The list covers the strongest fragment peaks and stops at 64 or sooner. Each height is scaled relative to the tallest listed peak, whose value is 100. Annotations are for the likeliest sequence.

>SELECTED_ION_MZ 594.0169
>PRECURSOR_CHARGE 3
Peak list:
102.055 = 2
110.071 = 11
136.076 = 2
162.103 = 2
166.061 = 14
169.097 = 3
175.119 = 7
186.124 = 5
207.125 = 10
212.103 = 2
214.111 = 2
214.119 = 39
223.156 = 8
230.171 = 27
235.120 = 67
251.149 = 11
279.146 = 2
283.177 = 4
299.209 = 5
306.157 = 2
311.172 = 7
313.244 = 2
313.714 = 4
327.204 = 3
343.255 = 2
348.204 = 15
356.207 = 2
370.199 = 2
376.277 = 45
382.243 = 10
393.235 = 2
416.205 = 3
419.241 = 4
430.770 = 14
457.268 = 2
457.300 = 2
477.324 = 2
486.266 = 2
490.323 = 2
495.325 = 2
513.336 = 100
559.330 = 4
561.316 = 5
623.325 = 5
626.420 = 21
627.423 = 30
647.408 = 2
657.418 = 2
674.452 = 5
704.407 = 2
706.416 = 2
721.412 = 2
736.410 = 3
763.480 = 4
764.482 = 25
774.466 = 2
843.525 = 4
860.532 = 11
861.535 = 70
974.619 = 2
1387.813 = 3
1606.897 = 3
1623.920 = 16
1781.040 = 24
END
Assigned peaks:
y1: 175.119
y4: 674.452
y10: 1387.813
b1: 393.235
b3: 623.325
b4: 736.410
imm. E: 102.055
imm. Y: 136.076
tag ion: 230.171
Candidate peptides:
  (tmt)-YTELQLEAAK(tmt)R (good, 90%)
Modified residues: a TMT 6/10/11-plex tag on the N-terminus and a TMT 6/10/11-plex tag on K10 | Elemental formula: C74[13C]8H136N18[15N]2O23 | Monoisotopic mass: 1779.0296 Da | Error: -0.4 ppm | Share of listed intensity explained: 8% | Bonds covered: 5 of 10 | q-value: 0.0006 | Protein: RNA-binding protein 26 (RBM26, Q5T8P6) | Taxon: Homo sapiens | Neutral mass: 1779.029 Da

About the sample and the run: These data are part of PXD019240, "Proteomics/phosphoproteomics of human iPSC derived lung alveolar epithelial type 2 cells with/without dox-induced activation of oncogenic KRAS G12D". Sample: Homo sapiens. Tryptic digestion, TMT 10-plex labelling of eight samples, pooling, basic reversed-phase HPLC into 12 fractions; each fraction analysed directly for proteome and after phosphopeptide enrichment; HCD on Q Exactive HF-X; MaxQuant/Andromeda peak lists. Conditions of this sample: strain: iPSC line with NKX2-1 GFP and SFTPC tdTomato reporters; material: iPSC-derived alveolar epithelial type 2 cells; genotype: doxycycline-inducible KRAS G12D in AAVS1; extract: whole proteome; tmt mix: doxycycline vs vehicle. The proteins underwent trypsin digestion. The mass spectrometer was Q Exactive HF-X. Processing: isotope clusters collapsed and converted to charge 1; other peaks left as measured.